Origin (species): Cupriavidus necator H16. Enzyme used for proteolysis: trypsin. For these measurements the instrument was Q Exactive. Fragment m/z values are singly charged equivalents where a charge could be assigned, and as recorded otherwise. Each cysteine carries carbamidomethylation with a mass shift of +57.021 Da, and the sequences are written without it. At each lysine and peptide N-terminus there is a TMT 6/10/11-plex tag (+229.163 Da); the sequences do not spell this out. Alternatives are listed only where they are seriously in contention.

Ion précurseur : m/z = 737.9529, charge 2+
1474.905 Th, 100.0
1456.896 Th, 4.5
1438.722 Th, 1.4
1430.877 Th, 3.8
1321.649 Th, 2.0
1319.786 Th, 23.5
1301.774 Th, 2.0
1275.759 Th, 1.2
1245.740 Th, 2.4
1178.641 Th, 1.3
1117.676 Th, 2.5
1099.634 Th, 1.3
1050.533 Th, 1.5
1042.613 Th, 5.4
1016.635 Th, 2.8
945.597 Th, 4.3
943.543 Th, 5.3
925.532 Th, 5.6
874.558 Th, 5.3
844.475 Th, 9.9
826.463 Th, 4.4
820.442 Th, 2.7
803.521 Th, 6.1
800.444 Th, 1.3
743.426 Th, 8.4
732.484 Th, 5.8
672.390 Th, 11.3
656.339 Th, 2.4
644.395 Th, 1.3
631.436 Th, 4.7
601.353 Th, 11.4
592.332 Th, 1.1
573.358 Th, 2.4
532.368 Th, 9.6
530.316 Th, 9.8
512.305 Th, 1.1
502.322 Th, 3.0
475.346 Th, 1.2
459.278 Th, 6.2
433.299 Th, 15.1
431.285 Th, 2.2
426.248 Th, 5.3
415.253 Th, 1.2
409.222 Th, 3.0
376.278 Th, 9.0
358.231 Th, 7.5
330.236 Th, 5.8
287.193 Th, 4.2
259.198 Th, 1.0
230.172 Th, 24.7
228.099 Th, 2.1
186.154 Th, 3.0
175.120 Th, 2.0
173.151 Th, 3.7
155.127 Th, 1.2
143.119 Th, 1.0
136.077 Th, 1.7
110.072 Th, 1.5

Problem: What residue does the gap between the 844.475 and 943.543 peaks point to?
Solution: That is a gap of 99.068, so it matches valine (V) (residue mass 99.068).

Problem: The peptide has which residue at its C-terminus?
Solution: The residue is lysine (K).

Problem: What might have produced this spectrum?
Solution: GATAAAATVVGK
Conf.: 0.99
Other possibilities: none close

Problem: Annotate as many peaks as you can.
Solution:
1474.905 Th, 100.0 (precursor)
1456.896 Th, 4.5 (?)
1438.722 Th, 1.4 (?)
1430.877 Th, 3.8 (?)
1321.649 Th, 2.0 (?)
1319.786 Th, 23.5 (?)
1301.774 Th, 2.0 (?)
1275.759 Th, 1.2 (?)
1245.740 Th, 2.4 (?)
1178.641 Th, 1.3 (?)
1117.676 Th, 2.5 (y10)
1099.634 Th, 1.3 (b11)
1050.533 Th, 1.5 (?)
1042.613 Th, 5.4 (b10)
1016.635 Th, 2.8 (y9)
945.597 Th, 4.3 (y8)
943.543 Th, 5.3 (b9)
925.532 Th, 5.6 (b9-H2O)
874.558 Th, 5.3 (y7)
844.475 Th, 9.9 (b8)
826.463 Th, 4.4 (b8-H2O)
820.442 Th, 2.7 (?)
803.521 Th, 6.1 (y6)
800.444 Th, 1.3 (?)
743.426 Th, 8.4 (b7)
732.484 Th, 5.8 (y5)
672.390 Th, 11.3 (b6)
656.339 Th, 2.4 (?)
644.395 Th, 1.3 (a6)
631.436 Th, 4.7 (y4)
601.353 Th, 11.4 (b5)
592.332 Th, 1.1 (?)
573.358 Th, 2.4 (a5)
532.368 Th, 9.6 (y3)
530.316 Th, 9.8 (b4)
512.305 Th, 1.1 (b4-H2O)
502.322 Th, 3.0 (a4)
475.346 Th, 1.2 (?)
459.278 Th, 6.2 (b3)
433.299 Th, 15.1 (y2)
431.285 Th, 2.2 (a3)
426.248 Th, 5.3 (?)
415.253 Th, 1.2 (?)
409.222 Th, 3.0 (?)
376.278 Th, 9.0 (y1)
358.231 Th, 7.5 (b2)
330.236 Th, 5.8 (a2)
287.193 Th, 4.2 (b1)
259.198 Th, 1.0 (a1)
230.172 Th, 24.7 (tag ion)
228.099 Th, 2.1 (?)
186.154 Th, 3.0 (?)
175.120 Th, 2.0 (?)
173.151 Th, 3.7 (?)
155.127 Th, 1.2 (?)
143.119 Th, 1.0 (?)
136.077 Th, 1.7 (?)
110.072 Th, 1.5 (?)

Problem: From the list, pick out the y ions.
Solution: y1, y2, y3, y4, y5, y6, y7, y8, y9 and y10.

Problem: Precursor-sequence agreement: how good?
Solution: We calculate m/z 737.9533, so the error is -0.6 ppm.